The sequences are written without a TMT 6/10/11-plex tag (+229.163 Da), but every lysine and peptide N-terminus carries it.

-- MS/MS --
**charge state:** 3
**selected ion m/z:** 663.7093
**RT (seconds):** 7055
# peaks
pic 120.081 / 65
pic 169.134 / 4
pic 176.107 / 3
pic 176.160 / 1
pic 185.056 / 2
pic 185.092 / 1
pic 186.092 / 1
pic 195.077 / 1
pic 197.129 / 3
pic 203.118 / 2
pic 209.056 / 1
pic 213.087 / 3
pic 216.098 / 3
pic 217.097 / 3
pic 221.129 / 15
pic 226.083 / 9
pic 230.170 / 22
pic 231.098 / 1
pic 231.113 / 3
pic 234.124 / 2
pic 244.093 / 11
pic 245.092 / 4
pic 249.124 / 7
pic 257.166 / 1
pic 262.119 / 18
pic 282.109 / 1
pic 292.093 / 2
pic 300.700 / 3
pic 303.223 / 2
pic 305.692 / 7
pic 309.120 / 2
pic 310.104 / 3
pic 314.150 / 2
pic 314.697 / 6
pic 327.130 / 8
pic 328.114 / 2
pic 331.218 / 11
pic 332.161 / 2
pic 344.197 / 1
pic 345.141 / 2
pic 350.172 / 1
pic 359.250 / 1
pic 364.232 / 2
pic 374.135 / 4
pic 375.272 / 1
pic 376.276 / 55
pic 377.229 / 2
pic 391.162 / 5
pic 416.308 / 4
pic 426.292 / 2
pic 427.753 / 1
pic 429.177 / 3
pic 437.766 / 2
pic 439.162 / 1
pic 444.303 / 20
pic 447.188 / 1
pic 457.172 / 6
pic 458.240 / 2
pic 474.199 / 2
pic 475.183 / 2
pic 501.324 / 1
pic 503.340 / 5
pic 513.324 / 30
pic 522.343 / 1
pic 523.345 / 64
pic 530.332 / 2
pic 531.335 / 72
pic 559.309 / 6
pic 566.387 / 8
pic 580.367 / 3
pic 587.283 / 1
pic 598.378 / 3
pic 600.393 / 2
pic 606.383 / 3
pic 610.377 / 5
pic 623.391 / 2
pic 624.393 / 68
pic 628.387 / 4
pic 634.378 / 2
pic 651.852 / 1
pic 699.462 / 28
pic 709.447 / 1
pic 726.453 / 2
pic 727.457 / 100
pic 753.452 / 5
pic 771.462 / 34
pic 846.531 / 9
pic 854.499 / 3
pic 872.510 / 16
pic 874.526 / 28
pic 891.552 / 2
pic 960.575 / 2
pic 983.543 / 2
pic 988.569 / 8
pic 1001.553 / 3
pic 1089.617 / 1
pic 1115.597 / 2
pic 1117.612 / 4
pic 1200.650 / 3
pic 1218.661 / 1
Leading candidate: TLSPVFNETFTFK (very strong)
Modified residues: only the fixed ones | Elemental formula: C89[13C]8H147N17[15N]2O25 | Monoisotopic mass: 1988.1025 Da | Matched intensity: 88% | Bonds covered: 12 of 12 | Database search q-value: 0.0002 | Protein's organism: Drosophila melanogaster
Fragment annotation: 120.081 imm(F) | 169.134 internal PV-CO | 185.092 internal SP | 197.129 internal PV | 213.087 internal ET-H2O | 216.098 internal NE-CO | 221.129 internal TF-CO | 226.083 internal NE-H2O | 230.170 tag ion | 231.098 internal ET | 231.113 internal TF-H2O | 234.124 internal FN-CO | 244.093 internal NE | 249.124 internal TF | 262.119 internal FN | 303.223 a1+ | 327.130 internal NET-H2O | 331.218 b1+ | 332.161 internal TFT-H2O | 344.197 internal PVF | 345.141 internal NET | 350.172 internal TFT | 359.250 y1-NH3+ | 376.276 y1+ | 377.229 y4-H2O++ | 391.162 internal FNE | 416.308 a2+ | 426.292 b2-H2O+ | 427.753 y5-H2O++ | 444.303 b2+ | 458.240 internal PVFN | 503.340 a3+ | 513.324 b3-H2O+ | 523.345 y2+ | 531.335 b3+ | 587.283 internal PVFNE | 600.393 a4+ | 606.383 y3-H2O+ | 610.377 b4-H2O+ | 624.393 y3+ | 628.387 b4+ | 699.462 a5+ | 709.447 b5-H2O+ | 727.457 b5+ | 753.452 y4-H2O+ | 771.462 y4+ | 846.531 a6+ | 854.499 y5-H2O+ | 872.510 y5+ | 874.526 b6+ | 960.575 a7+ | 983.543 y6-H2O+ | 988.569 b7+ | 1001.553 y6+ | 1089.617 a8+ | 1115.597 y7+ | 1117.612 b8+ | 1200.650 b9-H2O+ | 1218.661 b9+

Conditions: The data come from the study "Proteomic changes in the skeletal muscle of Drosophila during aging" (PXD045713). The sample derives from Drosophila melanogaster. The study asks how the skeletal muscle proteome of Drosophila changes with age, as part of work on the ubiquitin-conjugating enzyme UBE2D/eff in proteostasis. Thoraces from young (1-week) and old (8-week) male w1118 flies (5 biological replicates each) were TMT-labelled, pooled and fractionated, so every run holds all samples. Experimental condition: run type: fraction series; strain: w1118; material: thorax (skeletal muscle), male; mixed conditions: age 1 week and 8 weeks; fraction: 9. The proteins were cleaved with trypsin. The peptide ions were fragmented by HCD; the mass spectrometer was Orbitrap Fusion.